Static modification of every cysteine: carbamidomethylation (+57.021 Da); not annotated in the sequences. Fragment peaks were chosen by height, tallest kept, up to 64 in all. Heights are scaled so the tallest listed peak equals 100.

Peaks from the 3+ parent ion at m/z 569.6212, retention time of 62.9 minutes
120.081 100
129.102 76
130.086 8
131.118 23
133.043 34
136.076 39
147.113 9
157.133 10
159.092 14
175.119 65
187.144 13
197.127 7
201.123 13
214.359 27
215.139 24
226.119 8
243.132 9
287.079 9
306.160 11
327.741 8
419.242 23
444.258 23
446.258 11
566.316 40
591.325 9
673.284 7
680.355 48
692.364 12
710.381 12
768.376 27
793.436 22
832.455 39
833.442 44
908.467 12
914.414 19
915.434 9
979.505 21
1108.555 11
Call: LQNDKEADLNFLMR
Confidence: 0.99
Mods: none | Elemental formula: C73H119N21O24S | Calculated monoisotopic mass: 1705.8458 Da | Matched intensity: 42% | Cleavages seen: 9 of 13 | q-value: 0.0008 | From protein: Angiotensin-converting enzyme (DPMN_080196, A0A9D3YV62) | Position in protein: 425-438 | Precursor neutral mass: 1705.842 Da | Order not fixed by the main ion series: L1-K5
Peaks accounted for: y1 (175.119), y2 (306.160), y3 (419.242), y4 (566.316), y5 (680.355), y6 (793.436), y7 (908.467), y8 (979.505), y9 (1108.555), b8 (914.414), Imm-F (120.081)

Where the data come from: The sample comes from Dreissena polymorpha. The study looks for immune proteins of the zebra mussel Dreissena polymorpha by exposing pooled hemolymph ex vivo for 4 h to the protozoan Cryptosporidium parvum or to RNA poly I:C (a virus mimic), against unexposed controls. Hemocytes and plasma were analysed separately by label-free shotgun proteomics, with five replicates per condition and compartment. The proteins had been digested by trypsin. Acquisition was done on Q Exactive HF.